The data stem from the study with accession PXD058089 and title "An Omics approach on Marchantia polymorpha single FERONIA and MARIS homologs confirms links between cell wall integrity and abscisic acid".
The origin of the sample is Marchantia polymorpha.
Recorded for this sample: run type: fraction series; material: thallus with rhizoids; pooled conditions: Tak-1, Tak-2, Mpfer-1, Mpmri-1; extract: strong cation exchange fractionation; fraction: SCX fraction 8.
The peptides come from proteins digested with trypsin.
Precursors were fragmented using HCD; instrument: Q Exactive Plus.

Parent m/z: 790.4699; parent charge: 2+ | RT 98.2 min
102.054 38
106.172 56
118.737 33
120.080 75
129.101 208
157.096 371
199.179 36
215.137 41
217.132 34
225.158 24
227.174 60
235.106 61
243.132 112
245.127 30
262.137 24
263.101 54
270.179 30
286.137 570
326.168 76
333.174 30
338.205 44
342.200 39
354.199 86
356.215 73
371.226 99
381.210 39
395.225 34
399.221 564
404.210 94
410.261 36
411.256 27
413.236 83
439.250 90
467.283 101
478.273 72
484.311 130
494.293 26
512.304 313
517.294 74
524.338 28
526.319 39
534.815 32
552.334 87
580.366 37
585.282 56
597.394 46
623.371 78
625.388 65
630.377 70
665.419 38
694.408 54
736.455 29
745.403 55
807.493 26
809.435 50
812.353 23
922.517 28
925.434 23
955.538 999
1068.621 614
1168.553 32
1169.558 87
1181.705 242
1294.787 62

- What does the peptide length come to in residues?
  15 amino acid residues.

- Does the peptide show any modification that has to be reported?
  No.

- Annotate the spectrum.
  262.137 is y2 +DK, 333.174 is y3 +A, 404.210 is y4 +A, 517.294 is y5 +L, 630.377 is y6 +I, 745.403 is y7 +D, 955.538 is y9 +PI, 478.273 is y9++, 1068.621 is y10 +L, 534.815 is y10++, 1181.705 is y11 +I, 1294.787 is y12 +L, 157.096 is b2 +GV, 286.137 is b3 +E, 399.221 is b4 +L, 512.304 is b5 +I, 625.388 is b6 +L, 381.210 is b4-H2O, 494.293 is b5-H2O, 129.101 is a2, 371.226 is a4, 484.311 is a5, 597.394 is a6, 199.179 is int(LI-CO), 215.137 is int(EL-CO), 227.174 is int(LI), 243.132 is int(EL), 326.168 is int(PID), 338.205 is int(ELI-H2O), 342.200 is int(VEL), 356.215 is int(ELI), 413.236 is int(DILA), 439.250 is int(LPID), 552.334 is int(PIDIL), 623.371 is int(PIDILA), 102.054 is E immonium

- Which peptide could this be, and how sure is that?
  GVELILPIDILAADK (0.99)

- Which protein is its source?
  Phosphoglycerate kinase (AXG93_1543s1030, A0A176VXE6), residues 359 to 373.

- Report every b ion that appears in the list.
  b2, b3, b4, b5 and b6.

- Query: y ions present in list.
  y2, y3, y4, y5, y6, y7, y9, y10, y11 and y12.

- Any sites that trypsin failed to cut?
  None present.